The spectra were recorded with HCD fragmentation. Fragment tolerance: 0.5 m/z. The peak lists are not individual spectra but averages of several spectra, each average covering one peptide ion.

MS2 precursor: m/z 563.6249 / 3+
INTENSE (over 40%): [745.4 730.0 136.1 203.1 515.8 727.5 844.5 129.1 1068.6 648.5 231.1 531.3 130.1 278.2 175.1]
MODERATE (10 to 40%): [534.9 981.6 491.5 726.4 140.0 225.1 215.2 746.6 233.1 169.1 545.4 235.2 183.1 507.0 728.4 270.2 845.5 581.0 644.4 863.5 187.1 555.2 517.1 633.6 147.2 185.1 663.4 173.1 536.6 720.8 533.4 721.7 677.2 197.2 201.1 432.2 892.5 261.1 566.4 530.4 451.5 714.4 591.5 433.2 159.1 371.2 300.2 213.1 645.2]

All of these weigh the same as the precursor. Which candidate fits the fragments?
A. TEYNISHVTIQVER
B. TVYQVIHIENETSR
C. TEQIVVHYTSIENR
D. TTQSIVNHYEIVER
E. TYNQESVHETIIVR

Answer: A, TEYNISHVTIQVER.

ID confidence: 0.99
Labelled peaks: 745.4 y6, 730.0 y12++, 136.1 Imm-Y, 203.1 a2, 844.5 y7, 1068.6 y9, 648.5 y11++, 231.1 b2, 531.3 y4, 175.1 y1, 534.9 y9++, 981.6 y8, 491.5 y8++, 746.6 y6 M+1, 644.4 y5, 591.5 y10++, 213.1 b2-H2O